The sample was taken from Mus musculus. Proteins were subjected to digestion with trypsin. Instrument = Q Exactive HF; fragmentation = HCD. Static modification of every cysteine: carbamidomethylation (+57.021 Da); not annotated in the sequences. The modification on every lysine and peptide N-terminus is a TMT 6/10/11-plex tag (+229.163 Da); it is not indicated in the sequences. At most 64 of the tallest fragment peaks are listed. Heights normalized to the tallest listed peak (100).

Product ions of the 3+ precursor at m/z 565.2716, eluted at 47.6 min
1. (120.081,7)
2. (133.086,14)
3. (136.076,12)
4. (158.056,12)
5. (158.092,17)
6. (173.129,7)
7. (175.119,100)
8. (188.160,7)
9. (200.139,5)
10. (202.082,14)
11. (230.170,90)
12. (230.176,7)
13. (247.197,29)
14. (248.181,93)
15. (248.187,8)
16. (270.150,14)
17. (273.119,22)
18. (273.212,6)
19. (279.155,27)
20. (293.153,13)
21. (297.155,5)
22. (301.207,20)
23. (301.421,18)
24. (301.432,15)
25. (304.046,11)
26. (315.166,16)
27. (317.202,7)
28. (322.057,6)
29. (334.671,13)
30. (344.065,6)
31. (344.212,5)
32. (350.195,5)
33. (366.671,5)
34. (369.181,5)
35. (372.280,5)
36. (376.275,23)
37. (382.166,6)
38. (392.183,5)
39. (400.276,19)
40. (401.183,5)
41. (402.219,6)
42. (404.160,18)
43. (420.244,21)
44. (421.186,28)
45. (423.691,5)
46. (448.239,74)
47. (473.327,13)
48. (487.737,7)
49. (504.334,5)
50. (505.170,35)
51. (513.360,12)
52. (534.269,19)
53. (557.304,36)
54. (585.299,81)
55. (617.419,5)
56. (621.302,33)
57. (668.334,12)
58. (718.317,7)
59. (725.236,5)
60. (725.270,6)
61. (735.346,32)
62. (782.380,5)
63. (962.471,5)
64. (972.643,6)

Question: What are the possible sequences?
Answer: W[Dioxidation]HM[Oxidation]NLNSLMDR
Estimated probability: 0.90
Close rivals: none

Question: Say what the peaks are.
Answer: 158.092 is y1-NH3 | 175.119 is y1 | 202.082 is int(NS) | 230.170 is intact tag | 273.119 is y2-NH3 | 293.153 is b2^2+ | 297.155 is int(LNS-H2O) | 315.166 is int(LNS) | 366.671 is b3^2+ | 404.160 is y3-NH3 | 420.244 is a1 | 421.186 is y3 | 423.691 is b4^2+ | 448.239 is b1 | 534.269 is y4 | 557.304 is a2 | 585.299 is b2 | 621.302 is y5 | 668.334 is b3-CH4SO | 718.317 is y6-NH3 | 735.346 is y6 | 782.380 is b4-CH4SO | 962.471 is y8

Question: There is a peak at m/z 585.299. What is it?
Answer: At m/z 585.299 the ion is b2, which denotes the first 2 residues (WH), charge 1+.

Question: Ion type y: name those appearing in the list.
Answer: y1, y3, y4, y5, y6 and y8.

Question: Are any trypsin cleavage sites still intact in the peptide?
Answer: Missed cleavages: none.

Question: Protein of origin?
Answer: Endonuclease domain-containing 1 protein (Endod1, Q8C522), residues 174 to 184.